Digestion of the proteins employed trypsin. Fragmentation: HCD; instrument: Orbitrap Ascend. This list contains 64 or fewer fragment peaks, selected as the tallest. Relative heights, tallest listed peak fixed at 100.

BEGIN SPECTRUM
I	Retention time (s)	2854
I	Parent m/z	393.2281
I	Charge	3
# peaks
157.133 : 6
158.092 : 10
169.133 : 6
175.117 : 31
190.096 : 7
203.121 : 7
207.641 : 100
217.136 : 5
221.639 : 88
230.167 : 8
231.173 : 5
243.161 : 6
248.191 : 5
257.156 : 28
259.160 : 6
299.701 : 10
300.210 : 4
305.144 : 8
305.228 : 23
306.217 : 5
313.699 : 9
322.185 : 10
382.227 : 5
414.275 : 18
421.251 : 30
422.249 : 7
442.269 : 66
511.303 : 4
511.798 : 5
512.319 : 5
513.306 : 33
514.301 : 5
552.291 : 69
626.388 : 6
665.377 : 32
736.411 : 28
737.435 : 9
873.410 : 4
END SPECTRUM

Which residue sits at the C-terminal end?
Arginine, R.

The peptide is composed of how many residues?
The peptide is 7 residues long.

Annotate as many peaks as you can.
175.117 -> y(1) +R, 322.185 -> y(2) +F, 421.251 -> y(3) +V, 552.291 -> y(4) +M, 665.377 -> y(5) +L, 736.411 -> y(6) +A, 442.269 -> b(1) +(+304.21)-H, 221.639 -> b(1)++, 513.306 -> b(2) +A, 257.156 -> b(2)++, 626.388 -> b(3) +L, 313.699 -> b(3)++, 158.092 -> y(1)-NH3, 414.275 -> a(1)

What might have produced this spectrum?
(+304.21)-HALMVFR
Confidence: 99%